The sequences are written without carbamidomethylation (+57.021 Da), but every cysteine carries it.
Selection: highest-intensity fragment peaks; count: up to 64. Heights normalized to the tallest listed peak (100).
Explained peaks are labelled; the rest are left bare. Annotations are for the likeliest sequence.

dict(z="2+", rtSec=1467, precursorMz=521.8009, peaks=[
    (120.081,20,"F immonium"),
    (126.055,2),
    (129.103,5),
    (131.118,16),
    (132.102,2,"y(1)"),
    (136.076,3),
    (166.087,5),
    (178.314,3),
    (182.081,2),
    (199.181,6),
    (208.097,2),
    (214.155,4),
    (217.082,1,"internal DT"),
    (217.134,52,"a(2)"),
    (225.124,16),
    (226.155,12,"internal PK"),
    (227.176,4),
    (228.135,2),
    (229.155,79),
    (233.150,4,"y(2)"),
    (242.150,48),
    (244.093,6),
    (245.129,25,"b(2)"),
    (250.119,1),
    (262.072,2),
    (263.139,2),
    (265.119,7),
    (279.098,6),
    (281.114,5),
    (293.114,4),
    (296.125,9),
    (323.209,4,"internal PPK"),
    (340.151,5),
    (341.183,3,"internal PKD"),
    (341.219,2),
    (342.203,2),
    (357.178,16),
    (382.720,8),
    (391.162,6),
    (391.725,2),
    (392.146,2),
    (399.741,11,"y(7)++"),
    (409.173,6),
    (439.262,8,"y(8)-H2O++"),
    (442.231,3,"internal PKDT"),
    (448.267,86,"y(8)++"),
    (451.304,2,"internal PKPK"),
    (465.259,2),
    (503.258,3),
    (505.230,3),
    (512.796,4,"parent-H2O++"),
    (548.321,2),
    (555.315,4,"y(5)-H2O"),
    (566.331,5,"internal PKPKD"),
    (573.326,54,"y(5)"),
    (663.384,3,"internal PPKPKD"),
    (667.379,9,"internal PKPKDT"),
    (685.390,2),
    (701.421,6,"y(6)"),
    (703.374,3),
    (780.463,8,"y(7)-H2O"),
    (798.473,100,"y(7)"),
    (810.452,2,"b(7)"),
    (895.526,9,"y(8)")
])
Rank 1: FPPKPKDTL
Confidence: near certain, 99%
Calculated mass: 1041.5859 Da
Error: +1.3 ppm
Intensity explained: 59%
Precursor neutral mass: 1041.587 Da

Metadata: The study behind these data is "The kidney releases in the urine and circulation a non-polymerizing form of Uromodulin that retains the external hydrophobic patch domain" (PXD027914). Taxon: Homo sapiens. Sample details: method: Orbitrap Fusion Lumos, chymotrypsin digest, EThcD. The protease used was chymotrypsin. The method of fragmentation was HCD.